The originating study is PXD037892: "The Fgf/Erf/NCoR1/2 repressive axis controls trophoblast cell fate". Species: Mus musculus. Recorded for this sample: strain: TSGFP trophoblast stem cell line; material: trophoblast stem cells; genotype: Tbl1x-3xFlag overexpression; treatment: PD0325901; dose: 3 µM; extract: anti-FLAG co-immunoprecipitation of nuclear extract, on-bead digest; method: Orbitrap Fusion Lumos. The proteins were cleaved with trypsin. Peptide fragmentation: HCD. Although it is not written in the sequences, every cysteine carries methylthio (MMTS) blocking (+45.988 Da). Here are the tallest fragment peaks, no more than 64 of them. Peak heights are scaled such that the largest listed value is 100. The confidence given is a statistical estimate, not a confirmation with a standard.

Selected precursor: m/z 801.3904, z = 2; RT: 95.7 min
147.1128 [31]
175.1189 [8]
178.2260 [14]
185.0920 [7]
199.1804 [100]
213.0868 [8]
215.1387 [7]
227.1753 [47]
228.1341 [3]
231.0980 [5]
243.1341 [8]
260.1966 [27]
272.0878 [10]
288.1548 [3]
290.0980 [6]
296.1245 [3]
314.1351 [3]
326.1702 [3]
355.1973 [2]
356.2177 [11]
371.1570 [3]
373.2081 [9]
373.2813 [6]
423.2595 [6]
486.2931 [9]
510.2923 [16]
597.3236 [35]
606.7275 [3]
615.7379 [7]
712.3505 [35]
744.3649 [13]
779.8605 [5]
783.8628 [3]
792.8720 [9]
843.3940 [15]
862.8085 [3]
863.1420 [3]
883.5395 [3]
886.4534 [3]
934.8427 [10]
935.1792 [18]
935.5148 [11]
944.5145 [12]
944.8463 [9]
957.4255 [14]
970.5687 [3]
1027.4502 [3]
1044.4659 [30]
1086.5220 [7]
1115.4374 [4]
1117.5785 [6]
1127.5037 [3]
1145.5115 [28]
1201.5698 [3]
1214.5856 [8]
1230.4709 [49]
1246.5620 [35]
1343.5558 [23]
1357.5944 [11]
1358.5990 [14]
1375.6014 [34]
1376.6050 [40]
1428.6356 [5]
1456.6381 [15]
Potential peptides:
- LIETTSNMN(+0.98)SSYIK	very strong
Mass error: +0.5 ppm
Intensity explained: 66%
Bond coverage: 12 of 13
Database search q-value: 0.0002
Protein match: Transcriptional regulator ATRX (Atrx, Q61687)
Location: 360-373
Measured neutral mass: 1600.766 Da
Order taken from the database: none
Peak labels:
* 147.11 = y_1
* 199.18 = a_2
* 213.09 = int ET-H2O
* 215.14 = int IE-CO
* 227.18 = b_2
* 231.10 = int ET
* 243.13 = int IE
* 260.20 = y_2
* 272.09 = int N(+0.98)SS-H2O
* 290.10 = int N(+0.98)SS
* 356.22 = b_3
* 423.26 = y_3
* 510.29 = y_4
* 597.32 = y_5
* 712.35 = y_6
* 792.87 = parent-NH3²⁺
* 843.39 = y_7
* 957.43 = y_8
* 1044.47 = y_9
* 1127.50 = y_10-H2O
* 1145.51 = y_10
* 1246.56 = y_11
* 1357.59 = y_12-H2O
* 1358.60 = y_12-H2O isotope
* 1375.60 = y_12
* 1376.61 = y_12 isotope